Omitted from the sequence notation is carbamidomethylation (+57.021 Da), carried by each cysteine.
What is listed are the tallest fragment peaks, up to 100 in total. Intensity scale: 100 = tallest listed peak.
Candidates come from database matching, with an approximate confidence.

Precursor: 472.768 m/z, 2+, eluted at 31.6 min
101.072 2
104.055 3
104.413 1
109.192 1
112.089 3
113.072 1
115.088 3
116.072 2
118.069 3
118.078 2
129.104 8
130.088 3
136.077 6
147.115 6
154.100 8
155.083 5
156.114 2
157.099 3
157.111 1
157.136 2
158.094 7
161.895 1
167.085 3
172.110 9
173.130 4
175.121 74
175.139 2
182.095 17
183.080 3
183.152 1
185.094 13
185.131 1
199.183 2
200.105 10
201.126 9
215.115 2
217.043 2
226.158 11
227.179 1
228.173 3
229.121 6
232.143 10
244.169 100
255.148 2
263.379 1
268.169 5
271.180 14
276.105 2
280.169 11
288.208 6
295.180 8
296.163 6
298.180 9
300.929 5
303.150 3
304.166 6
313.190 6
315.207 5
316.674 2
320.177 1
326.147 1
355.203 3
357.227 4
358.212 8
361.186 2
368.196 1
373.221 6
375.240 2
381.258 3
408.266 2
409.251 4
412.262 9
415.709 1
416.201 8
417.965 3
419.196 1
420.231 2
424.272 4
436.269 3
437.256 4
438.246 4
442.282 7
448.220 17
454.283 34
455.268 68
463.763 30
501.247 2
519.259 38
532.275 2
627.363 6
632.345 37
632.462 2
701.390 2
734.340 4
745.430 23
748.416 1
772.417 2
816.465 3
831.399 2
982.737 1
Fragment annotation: 175.121 y1, 232.143 y2, 361.186 y3, 448.220 y4, 519.259 y5, 632.345 y6, 316.674 y6 2+, 745.430 y7, 373.221 y7 2+, 816.465 y8, 200.105 b2, 313.190 b3, 157.111 y1-H2O, 158.094 y1-NH3, 215.115 y2-NH3, 501.247 y5-H2O, 182.095 b2-H2O, 183.080 b2-NH3, 295.180 b3-H2O, 296.163 b3-NH3, 408.266 b4-H2O, 409.251 b4-NH3, 101.072 a1, 172.110 a2, 463.763 precursor-H2O 2+, 112.089 immonium R-NH3
Proposed sequence: QAILASEGR
Conf.: 0.99
Theoretical neutral mass: 943.5087 Da
Matched intensity: 40%
Backbone bonds with an ion: 8 of 8
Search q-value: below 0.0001
Precursor neutral mass: 943.521 Da
Residues whose order the peaks leave open: none

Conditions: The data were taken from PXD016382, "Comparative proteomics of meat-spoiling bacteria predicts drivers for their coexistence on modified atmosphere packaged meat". The sample: material: bacterial cells; medium: meat simulation medium; time: exponential growth phase. Peptides were generated by digestion with trypsin. MS2 spectra: HCD, acquired on Q Exactive HF-X.